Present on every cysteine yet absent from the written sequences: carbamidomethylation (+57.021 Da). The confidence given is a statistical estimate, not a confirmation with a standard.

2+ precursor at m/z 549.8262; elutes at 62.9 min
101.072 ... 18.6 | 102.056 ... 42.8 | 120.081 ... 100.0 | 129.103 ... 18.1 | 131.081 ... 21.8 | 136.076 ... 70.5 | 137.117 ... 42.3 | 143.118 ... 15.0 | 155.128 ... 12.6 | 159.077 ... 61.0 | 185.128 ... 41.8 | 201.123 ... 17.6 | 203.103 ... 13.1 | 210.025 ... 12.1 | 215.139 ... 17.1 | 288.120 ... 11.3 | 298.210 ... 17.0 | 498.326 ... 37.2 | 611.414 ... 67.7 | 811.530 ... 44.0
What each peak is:
imm. E	102.056
a2	131.081
b2	159.077
y1	185.128
int SI	201.123
b3	288.120
y2	298.210
y4	498.326
y5	611.414
y7	811.530
Top candidate: TGESILSLLR(+10.01)
Posterior probability: 99%
Competing matches: none
Calculated monoisotopic mass: 1097.6320 Da
Mass error: +5.3 ppm
Bond coverage: 6 of 9
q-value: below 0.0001
Residues the ladder does not order: T1-G2, S4-I5, S7-L8

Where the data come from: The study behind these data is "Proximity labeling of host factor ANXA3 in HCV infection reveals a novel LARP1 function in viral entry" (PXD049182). The peptides result from digestion with trypsin. Instrument used: Q Exactive. Fragmentation used: HCD.